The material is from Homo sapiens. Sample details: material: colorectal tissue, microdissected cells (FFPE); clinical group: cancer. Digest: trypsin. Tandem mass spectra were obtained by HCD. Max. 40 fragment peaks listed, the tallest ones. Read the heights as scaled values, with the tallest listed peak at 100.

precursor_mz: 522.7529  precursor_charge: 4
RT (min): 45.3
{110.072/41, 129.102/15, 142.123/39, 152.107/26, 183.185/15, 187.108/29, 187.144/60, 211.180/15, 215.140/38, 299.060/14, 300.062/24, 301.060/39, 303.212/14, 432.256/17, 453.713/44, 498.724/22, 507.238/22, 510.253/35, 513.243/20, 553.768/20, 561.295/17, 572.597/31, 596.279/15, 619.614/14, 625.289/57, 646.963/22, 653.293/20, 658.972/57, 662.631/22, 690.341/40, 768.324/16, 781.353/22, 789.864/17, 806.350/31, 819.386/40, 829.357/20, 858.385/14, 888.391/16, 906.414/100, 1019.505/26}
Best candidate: LTSAHQENTSLSEEEERK (confident)
PTMs: none
Formula: C84H138N26O36
Theoretical neutral mass: 2086.9767 Da
Matched intensity: 63%
Bonds covered: 13 of 17
Source protein: Transcription factor Ovo-like 2 (OVOL2, Q9BRP0)
Measured neutral mass: 2086.982 Da
Order not shown by the fragments: Q6-T9, R17-K18
Fragment ions:
303.212: y2 +RK
432.256: y3 +E
561.295: y4 +E
690.341: y5 +E
819.386: y6 +E
906.414: y7 +S
453.713: y7++
1019.505: y8 +L
510.253: y8++
553.768: y9++ +S
789.864: y13++
858.385: y14++ +H
572.597: y14+++
596.279: y15+++ +A
625.289: y16+++ +S
658.972: y17+++ +T
215.140: b2 +LT
129.102: y1-H2O
781.353: y13-NH3++
187.144: a2
110.072: imm H